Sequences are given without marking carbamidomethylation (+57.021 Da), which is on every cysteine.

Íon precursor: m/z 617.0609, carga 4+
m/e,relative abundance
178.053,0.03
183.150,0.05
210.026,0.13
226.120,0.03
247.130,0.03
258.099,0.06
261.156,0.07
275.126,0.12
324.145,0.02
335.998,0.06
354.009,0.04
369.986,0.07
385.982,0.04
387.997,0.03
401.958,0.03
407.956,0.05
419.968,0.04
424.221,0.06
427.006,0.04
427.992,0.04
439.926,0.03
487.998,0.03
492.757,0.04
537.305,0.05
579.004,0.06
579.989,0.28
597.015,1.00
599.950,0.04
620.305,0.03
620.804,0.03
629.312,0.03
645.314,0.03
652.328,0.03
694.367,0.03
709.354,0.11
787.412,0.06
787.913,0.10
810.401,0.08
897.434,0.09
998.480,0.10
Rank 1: NPQHTLRGEHSPLTSTGDLYNK, 0.90
Modified residues: none | Backbone bonds with an ion: 9 of 21 | Source protein: Uncharacterized protein (LtaPh_2710600, A0A640KKI3) | Protein positions: 866-887
Matched peaks: y2 at 261.156 | y3 at 424.221 | y4 at 537.305 | b11-H2O++ at 620.305 | b11-H2O++ iso1 at 620.804 | b11++ at 629.312 | y5 at 652.328 | y6 at 709.354 | y7 at 810.401 | y8 at 897.434 | y9 at 998.480

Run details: Species in the dataset: Leishmania tarentolae and Trypanosoma cruzi cruzi. Digestion of the proteins employed trypsin. The spectra come from Q Exactive, and fragmentation was by HCD.